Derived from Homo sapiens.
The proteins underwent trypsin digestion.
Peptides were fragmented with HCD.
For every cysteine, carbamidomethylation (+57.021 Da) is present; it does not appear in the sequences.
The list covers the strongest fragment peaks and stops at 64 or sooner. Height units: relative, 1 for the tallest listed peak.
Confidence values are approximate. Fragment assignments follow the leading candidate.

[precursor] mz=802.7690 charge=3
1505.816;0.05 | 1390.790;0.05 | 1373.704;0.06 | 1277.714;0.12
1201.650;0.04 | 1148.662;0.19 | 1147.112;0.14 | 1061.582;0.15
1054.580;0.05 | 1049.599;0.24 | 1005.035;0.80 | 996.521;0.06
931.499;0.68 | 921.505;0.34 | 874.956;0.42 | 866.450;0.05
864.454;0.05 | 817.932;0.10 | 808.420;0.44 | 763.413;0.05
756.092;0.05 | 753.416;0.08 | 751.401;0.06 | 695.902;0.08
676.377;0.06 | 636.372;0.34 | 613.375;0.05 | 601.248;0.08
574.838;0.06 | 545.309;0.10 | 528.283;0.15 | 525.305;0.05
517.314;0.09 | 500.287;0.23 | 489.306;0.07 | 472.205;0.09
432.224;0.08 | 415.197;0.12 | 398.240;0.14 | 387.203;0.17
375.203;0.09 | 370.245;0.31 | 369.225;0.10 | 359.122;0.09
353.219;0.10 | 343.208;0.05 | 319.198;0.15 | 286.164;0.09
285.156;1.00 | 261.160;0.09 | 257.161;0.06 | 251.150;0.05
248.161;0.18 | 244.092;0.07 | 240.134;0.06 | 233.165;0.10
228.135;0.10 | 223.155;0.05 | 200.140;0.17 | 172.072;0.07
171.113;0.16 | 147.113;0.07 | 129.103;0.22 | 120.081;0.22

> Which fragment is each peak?
147.113 [y1 +K], 248.161 [y2 +T], 319.198 [y3 +A], 489.306 [y5 +GL], 636.372 [y6 +F], 751.401 [y7 +D], 808.420 [y8 +G], 921.505 [y9 +I], 1049.599 [y10 +K], 525.305 [y10^2], 1148.662 [y11 +V], 574.838 [y11^2], 1277.714 [y12 +E], 1390.790 [y13 +L], 695.902 [y13^2], 1505.816 [y14 +D], 753.416 [y14^2], 817.932 [y15^2 +E], 874.956 [y16^2 +N], 931.499 [y17^2 +L], 1005.035 [y18^2 +F], 1061.582 [y19^2 +L], 1147.112 [y21^2 +GN], 171.113 [b2 +LG], 285.156 [b3 +N], 398.240 [b4 +L], 545.309 [b5 +F], 129.103 [y1-18], 866.450 [y16-17^2], 996.521 [y18-17^2], 528.283 [b5-17], 257.161 [a3], 370.245 [a4], 517.314 [a5], 172.072 [int. GN], 200.140 [int. NL-28], 228.135 [int. NL], 233.165 [int. LF-28], 244.092 [int. NE], 261.160 [int. LF], 359.122 [int. NED], 375.203 [int. NLF], 432.224 [int. GNLF], 472.205 [int. LNED], 120.081 [imm(F)]

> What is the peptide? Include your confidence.
- LGNLFLNEDLEVKIGDFGLATK (99%)

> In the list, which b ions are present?
b2, b3, b4 and b5.